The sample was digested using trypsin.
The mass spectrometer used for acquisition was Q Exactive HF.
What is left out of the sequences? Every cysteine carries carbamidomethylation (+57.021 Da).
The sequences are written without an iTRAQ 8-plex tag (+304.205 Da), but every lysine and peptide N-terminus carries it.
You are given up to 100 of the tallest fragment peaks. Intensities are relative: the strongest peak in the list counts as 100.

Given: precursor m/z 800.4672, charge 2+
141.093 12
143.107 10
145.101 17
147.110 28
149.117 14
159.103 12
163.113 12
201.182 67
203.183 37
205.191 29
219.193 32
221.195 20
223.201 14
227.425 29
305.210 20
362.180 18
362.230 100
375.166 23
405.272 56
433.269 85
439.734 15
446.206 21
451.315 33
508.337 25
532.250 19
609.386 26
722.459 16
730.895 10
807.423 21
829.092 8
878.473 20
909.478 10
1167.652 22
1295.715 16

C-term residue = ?
Lysine, i.e. K.

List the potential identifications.
GAPYNALTGK
Est. probability: 99%

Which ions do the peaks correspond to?
cleaved tag (305.21); b1 (362.23); int. PYN (375.17); a2 (405.27); b2 (433.27); y1 (451.32); y2 (508.34); y3 (609.39); y4 (722.46); b5 (807.42); b6 (878.47); y8 (1167.65)

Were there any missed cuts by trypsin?
No site was missed.

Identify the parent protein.
Neudesin (A0A8C2XVU4), residues 250 to 259 (not unique: other genes encoding it, 1).